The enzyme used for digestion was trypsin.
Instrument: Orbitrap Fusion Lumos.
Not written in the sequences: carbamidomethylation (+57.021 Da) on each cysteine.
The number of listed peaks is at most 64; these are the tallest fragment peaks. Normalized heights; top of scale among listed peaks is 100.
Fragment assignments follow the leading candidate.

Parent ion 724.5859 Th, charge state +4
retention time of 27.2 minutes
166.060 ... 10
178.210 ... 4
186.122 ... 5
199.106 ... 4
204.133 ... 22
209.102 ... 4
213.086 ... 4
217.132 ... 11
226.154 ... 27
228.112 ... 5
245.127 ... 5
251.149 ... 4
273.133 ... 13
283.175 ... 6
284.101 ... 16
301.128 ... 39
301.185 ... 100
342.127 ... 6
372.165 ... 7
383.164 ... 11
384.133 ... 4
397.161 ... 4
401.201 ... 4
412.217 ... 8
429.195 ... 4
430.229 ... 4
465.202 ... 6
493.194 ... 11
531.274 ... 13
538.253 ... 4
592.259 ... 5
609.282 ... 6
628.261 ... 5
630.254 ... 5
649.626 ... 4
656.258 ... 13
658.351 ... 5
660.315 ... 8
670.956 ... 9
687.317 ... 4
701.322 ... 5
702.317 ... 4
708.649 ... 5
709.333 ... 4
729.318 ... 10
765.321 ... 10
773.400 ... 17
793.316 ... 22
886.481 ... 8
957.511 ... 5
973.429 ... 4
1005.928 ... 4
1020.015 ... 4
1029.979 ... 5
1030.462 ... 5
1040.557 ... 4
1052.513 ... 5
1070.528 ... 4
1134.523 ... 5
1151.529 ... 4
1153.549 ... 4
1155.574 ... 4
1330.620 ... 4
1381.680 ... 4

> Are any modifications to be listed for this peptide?
Yes, it is modified: oxidation on M4 and oxidation on M16.

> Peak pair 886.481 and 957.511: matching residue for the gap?
The gap comes to 71.030. The residue that fits is alanine (A), residue mass 71.037.

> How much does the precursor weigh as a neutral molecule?
First m/z − 1.00728, then × 4: 2894.314 Da.

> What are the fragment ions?
204.133 -> y2+, 301.185 -> y3+, 430.229 -> y4+, 531.274 -> y5+, 660.315 -> y6+, 773.400 -> y7+, 886.481 -> y8+, 957.511 -> y9+, 301.128 -> b2+, 372.165 -> b3+, 656.258 -> b5+, 793.316 -> b6+, 397.161 -> b6++, 186.122 -> y2-H2O+, 283.175 -> y3-H2O+, 412.217 -> y4-H2O+, 1040.557 -> y10-CH4SO+, 1330.620 -> y12-H2O+, 1381.680 -> y13-CH4SO+, 592.259 -> b5-CH4SO+, 729.318 -> b6-CH4SO+, 273.133 -> a2+, 628.261 -> a5+, 765.321 -> a6+, 209.102 -> internal HA, 217.132 -> internal PF-CO, 226.154 -> internal PK, 245.127 -> internal PF, 342.127 -> internal PED, 493.194 -> internal HAM[Oxidation]H, 658.351 -> internal PFTSPK

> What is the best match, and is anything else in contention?
YHAM[Oxidation]HHPFTSPKPEDM[Oxidation]ALLETEPGK
Confidence: confident, 99%

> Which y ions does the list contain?
y2, y3, y4, y5, y6, y7, y8 and y9.